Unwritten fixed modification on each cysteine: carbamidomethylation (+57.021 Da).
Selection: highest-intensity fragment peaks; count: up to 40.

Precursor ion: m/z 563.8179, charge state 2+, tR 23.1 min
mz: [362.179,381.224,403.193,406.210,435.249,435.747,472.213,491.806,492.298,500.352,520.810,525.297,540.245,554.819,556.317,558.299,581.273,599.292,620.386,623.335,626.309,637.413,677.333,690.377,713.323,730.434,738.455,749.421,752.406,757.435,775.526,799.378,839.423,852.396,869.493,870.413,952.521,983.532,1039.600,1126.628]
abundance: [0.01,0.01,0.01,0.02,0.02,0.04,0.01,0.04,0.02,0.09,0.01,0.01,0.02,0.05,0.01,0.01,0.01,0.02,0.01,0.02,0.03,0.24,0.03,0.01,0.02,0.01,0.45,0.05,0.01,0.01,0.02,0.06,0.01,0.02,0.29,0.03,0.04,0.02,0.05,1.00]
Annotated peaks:
500.352: y4+
637.413: y5+ +H
738.455: y6+ +T
869.493: y7+ +M
435.249: y7++
1039.600: y9+ +GL
952.521: b9+
620.386: y5-NH3+
472.213: b5-H2O+
554.819: prec-H2O++
1126.628: prec+
Candidates:
  SGLMTHLVIR, very high, 99%
Modifications: none | Theoretical neutral mass: 1125.6328 Da | Bonds covered: 6 of 9 | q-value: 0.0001 | Species: Periconia digitata | Observed mass: 1125.621 Da

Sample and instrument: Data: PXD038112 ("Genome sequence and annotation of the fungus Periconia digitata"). Material from Periconia digitata was analysed. Sample conditions: strain: Y3 (CNCM I-4278); material: mycelium. Protease for the digest: trypsin. The instrument in this experiment was timsTOF Pro.